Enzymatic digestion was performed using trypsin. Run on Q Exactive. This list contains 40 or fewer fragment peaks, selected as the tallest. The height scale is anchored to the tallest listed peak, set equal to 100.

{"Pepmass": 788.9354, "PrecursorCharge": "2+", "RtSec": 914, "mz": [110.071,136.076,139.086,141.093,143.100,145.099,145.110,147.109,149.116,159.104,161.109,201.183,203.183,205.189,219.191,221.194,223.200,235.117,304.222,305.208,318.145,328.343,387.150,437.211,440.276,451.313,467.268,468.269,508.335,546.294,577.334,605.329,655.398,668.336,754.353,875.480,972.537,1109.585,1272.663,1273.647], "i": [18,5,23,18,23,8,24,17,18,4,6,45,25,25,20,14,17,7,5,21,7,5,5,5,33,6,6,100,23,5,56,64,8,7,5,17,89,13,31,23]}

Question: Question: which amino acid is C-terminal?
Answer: Lysine [K].

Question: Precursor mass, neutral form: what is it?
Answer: The expression (m/z − 1.00728) × 2 evaluates to 1575.856 Da.

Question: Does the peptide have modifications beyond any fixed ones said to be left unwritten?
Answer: Yes, list an iTRAQ 8-plex tag on the N-terminus and an iTRAQ 8-plex tag on K8.

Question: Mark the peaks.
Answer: Imm-H at 110.07 | Imm-Y at 136.08 | internal HP at 235.12 | intact tag at 305.21 | a1 at 440.28 | y1 at 451.31 | b1 at 468.27 | y2 at 508.34 | a2 at 577.33 | b2 at 605.33 | y3 at 655.40 | y5 at 875.48 | y6 at 972.54 | y7 at 1109.59

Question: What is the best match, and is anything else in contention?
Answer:
1) (+304.21)-YHPGYFGK(+304.21) (99%)

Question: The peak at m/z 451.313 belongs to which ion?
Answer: The ion y1 accounts for m/z 451.313: the last residue (K), charge 1+.